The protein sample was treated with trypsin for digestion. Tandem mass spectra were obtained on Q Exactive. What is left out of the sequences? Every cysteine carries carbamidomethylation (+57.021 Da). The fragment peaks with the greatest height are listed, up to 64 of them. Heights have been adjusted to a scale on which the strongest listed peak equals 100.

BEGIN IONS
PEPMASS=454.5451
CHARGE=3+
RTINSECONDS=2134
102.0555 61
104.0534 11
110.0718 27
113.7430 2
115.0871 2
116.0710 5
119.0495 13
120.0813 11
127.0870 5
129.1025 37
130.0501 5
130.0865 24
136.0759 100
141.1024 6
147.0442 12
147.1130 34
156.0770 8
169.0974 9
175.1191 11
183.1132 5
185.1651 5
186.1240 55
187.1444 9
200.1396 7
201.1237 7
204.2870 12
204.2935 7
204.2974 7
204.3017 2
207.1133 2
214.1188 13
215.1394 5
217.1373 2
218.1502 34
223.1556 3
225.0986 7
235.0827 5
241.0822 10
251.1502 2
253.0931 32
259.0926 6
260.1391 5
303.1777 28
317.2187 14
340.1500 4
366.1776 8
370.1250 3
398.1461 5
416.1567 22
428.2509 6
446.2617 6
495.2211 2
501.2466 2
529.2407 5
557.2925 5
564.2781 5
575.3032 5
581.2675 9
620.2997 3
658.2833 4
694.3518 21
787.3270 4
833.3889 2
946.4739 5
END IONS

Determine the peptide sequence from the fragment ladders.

The precursor's neutral mass is 1360.613 Da, given m/z 454.5451 and charge 3+.

y-ion ladder, read starting at the C-terminus, from H2O plus a proton (19.018):
y1 147.1130: +128.0952 = K
y2 218.1502: +71.0372 = A
y3 317.2187: +99.0685 = V
y4 446.2617: +129.0430 = E
y5 575.3032: +129.0415 = E
y7 833.3889: +258.0857 = perhaps E + E
y8 946.4739: +113.0850 = L/I
Mass difference, last y ion to MH+: 415.15 = unidentified residues

b ions: N-terminus first, starting mass one proton (1.007):
b ion 416.1567: +415.1494 = unidentified residues
b ion 529.2407: +113.0840 = L/I
b ion 658.2833: +129.0426 = E
b ion 787.3270: +129.0437 = E

Sequence with mass gaps: <gap 415.1494>LEEEEVAK. I and L are not distinguished.

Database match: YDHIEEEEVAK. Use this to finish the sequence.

415.1494 = YDH (calculated 415.149)
Whole peptide: calculated 1360.615 Da, measured 1360.613.

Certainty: firm
Interpreted peaks:
* 136.0759 = immonium Y
* 102.0555 = immonium E
* 129.1025 = y1-18
* 147.1130 = y1
* 218.1502 = y2
* 110.0718 = immonium H
* 130.0865 = y1-17
* 416.1567 = b3
* 317.2187 = y3
* 366.1776 = internal DHI
* 200.1396 = y2-18
* 201.1237 = y2-17
* 446.2617 = y4
* 428.2509 = y4-18
* 575.3032 = y5
* 398.1461 = b3-18
* 946.4739 = y8
* 529.2407 = b4
* 557.2925 = y5-18
* 787.3270 = b6
* 658.2833 = b5
* 501.2466 = a4
* 833.3889 = y7
* 495.2211 = internal DHIE